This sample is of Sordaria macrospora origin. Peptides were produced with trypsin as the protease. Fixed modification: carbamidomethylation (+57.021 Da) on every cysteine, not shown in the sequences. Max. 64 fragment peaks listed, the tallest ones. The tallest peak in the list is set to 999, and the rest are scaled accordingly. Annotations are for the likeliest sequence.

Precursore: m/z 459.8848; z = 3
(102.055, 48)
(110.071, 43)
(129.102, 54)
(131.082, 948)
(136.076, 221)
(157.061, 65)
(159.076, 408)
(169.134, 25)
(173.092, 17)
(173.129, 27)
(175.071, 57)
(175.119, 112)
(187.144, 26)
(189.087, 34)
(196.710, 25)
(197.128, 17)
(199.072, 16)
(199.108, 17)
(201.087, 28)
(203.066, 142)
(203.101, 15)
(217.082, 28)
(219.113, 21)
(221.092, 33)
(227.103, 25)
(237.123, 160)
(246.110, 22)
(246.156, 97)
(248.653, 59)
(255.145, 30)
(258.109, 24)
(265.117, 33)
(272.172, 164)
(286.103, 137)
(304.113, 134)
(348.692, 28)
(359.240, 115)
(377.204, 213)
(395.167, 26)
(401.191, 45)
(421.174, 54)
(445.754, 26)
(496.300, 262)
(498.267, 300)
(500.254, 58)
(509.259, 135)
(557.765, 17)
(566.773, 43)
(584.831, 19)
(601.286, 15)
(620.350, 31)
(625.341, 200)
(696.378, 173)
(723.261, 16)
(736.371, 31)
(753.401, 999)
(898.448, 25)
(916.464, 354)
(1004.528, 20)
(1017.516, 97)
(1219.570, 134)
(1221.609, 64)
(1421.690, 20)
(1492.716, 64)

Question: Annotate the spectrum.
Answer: 102.06 = imm. E, 110.07 = imm. H, 131.08 = a2, 136.08 = imm. Y, 159.08 = b2, 173.09 = internal AE-CO, 175.07 = internal SD-CO, 175.12 = y1, 189.09 = internal DT-CO, 199.07 = internal DT-H2O, 201.09 = internal AE, 203.07 = internal SD, 217.08 = internal DT, 221.09 = internal YG, 237.12 = internal TY-CO, 246.11 = b3, 246.16 = y2, 248.65 = y4^2+, 258.11 = internal GAE, 265.12 = internal TY, 286.10 = internal SDT-H2O, 304.11 = internal SDT, 348.69 = y6^2+, 359.24 = y3, 377.20 = y7^2+, 395.17 = internal GAEH, 421.17 = internal YGAE, 496.30 = y4, 500.25 = y9-H2O^2+, 509.26 = y9^2+, 557.77 = y10-H2O^2+, 566.77 = y10^2+, 601.29 = y11-H2O^2+, 625.34 = y5, 696.38 = y6, 736.37 = y7-NH3, 753.40 = y7, 898.45 = y8-H2O, 916.46 = y8, 1017.52 = y9, 1219.57 = y11

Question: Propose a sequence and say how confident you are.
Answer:
1. SASDTYGAEHLAR (secure, 99%)

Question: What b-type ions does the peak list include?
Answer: b2 and b3.